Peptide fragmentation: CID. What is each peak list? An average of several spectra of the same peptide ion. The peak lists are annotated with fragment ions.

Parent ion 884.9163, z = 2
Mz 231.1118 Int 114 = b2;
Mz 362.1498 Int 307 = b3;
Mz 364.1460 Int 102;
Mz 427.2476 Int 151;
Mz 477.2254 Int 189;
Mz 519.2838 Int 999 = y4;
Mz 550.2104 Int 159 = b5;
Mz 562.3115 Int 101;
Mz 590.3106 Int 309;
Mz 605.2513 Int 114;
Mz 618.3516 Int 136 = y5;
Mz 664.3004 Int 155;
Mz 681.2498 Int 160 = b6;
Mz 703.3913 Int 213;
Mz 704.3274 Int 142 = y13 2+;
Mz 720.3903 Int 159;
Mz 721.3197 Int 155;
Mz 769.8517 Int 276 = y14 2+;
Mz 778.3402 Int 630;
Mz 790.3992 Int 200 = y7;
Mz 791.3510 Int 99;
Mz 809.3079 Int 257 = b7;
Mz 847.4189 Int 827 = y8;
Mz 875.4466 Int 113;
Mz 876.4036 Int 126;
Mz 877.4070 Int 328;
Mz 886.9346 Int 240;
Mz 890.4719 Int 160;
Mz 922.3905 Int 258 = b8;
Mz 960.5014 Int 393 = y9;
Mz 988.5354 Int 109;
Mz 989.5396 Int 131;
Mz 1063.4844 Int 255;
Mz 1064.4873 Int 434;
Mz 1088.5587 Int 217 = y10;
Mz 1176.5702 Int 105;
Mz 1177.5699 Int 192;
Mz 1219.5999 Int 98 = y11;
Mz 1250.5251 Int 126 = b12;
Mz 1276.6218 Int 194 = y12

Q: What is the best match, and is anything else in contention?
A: MVMMGMQLGGDVPFQK - 99%

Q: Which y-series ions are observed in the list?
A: y4, y5, y7, y8, y9, y10, y11, y12, y13 and y14.

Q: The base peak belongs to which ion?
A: m/z: 519.2838 | Ion: y4 | Description: the last 4 residues (PFQK), charge 1+

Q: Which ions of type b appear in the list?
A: b2, b3, b5, b6, b7, b8 and b12.